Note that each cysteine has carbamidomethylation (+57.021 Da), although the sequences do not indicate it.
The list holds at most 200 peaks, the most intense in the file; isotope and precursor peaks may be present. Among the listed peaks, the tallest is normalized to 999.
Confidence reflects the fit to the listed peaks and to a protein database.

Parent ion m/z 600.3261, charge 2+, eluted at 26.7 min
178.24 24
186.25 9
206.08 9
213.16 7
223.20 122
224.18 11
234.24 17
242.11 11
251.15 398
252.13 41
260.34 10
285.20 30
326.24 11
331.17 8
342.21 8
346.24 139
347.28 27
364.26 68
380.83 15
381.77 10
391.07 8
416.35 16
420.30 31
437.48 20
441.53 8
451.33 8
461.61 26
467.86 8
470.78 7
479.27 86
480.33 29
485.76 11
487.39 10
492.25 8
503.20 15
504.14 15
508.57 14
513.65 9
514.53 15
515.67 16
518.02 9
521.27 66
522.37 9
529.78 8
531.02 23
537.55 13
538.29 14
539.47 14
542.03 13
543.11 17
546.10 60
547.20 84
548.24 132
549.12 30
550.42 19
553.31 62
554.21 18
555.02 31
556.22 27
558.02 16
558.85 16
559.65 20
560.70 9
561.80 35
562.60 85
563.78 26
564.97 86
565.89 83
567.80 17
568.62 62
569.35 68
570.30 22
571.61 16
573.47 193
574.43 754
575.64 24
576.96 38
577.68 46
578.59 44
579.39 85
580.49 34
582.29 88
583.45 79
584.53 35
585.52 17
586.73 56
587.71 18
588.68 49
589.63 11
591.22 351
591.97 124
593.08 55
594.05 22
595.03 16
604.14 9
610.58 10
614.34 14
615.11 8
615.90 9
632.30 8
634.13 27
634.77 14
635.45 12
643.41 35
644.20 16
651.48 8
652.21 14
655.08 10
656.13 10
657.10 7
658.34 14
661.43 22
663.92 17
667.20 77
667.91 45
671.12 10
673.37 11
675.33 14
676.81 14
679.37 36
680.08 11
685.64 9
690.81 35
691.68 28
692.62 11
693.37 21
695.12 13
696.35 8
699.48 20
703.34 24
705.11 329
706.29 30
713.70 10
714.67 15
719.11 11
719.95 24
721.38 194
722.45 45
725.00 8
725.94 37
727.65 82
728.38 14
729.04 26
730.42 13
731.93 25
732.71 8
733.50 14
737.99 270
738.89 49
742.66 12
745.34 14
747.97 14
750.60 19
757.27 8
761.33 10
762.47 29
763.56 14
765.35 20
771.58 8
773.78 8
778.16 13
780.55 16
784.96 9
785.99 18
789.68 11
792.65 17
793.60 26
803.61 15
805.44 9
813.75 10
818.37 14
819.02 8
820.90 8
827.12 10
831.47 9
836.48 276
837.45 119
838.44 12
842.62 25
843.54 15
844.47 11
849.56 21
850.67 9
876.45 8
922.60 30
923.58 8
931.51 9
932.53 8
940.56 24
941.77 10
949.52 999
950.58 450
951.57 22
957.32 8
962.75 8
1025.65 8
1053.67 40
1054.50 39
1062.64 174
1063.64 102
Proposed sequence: HLIDSLTCLK (prob. 0.99)
Chemical formula: C52H90N14O16S; Calculated mass: 1198.6380 Da; Mass error: -0.3 ppm; Explained intensity: 43%; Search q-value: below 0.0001; Precursor neutral mass: 1198.638 Da
Peak identities: 949.52: y(8) | 950.58: y(8) iso1 | 251.15: b(2) | 591.22: precursor-H2O 2+ | 836.48: y(7) | 721.38: y(6) | 1062.64: y(9) | 346.24: b(3)-H2O | 548.24: b(5)-H2O | 223.20: a(2) | 837.45: y(7) iso1 | 1063.64: y(9) iso1 | 479.27: b(4) | 364.26: b(3) | 521.27: y(4) | 722.45: y(6) iso1 | 1053.67: b(9) | 679.37: b(6) | 420.30: y(3) | 549.12: b(5)-H2O iso1 | 480.33: b(4) iso1 | 762.47: b(7)-H2O | 940.56: b(8) | 703.34: y(6)-H2O | 661.43: b(6)-H2O | 763.56: b(7)-H2O iso1 | 522.37: y(4) iso1

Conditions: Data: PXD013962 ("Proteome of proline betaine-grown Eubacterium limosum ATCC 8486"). Species sampled: Eubacterium limosum. Sample conditions: strain: ATCC 8486; material: cells; medium: defined medium with 50 mM proline betaine; treatment: growth substrate proline betaine. Proteins were subjected to digestion with trypsin. Which instrument? Orbitrap Fusion. The fragment scans are low resolution (about ±0.5 m/z).